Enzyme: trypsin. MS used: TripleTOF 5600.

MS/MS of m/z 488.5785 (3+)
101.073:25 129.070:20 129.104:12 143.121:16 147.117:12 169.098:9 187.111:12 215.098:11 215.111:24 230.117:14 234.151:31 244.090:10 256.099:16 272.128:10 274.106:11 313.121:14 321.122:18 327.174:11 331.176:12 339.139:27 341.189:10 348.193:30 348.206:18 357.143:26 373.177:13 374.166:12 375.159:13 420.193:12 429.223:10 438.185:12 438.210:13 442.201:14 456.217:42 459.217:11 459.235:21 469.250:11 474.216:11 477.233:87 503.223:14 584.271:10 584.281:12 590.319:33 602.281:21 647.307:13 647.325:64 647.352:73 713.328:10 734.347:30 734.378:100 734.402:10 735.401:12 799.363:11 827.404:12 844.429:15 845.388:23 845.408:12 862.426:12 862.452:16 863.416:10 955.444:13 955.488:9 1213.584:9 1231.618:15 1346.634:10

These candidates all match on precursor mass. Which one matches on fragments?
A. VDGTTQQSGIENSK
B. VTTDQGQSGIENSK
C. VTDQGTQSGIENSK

A
In terms of matched b and y ions, the counts are 10 for A, 7 for B and 7 for C.

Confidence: 0.99
Ions assigned:
* 101.073 = immonium Q
* 129.104 = y1-H2O
* 187.111 = a2
* 230.117 = y4-H2O++
* 234.151 = y2
* 272.128 = b3
* 274.106 = int(DGT)
* 348.193 = y3
* 373.177 = b4
* 456.217 = b5-H2O
* 459.217 = y4-H2O
* 474.216 = b5
* 477.233 = y4
* 584.271 = b6-H2O
* 590.319 = y5
* 602.281 = b6
* 647.325 = y6
* 713.328 = b7-NH3
* 734.378 = y7
* 799.363 = b8-H2O
* 844.429 = y8-H2O
* 845.408 = y8-NH3
* 862.426 = y8
* 1231.618 = y12-H2O
* 1346.634 = y13-H2O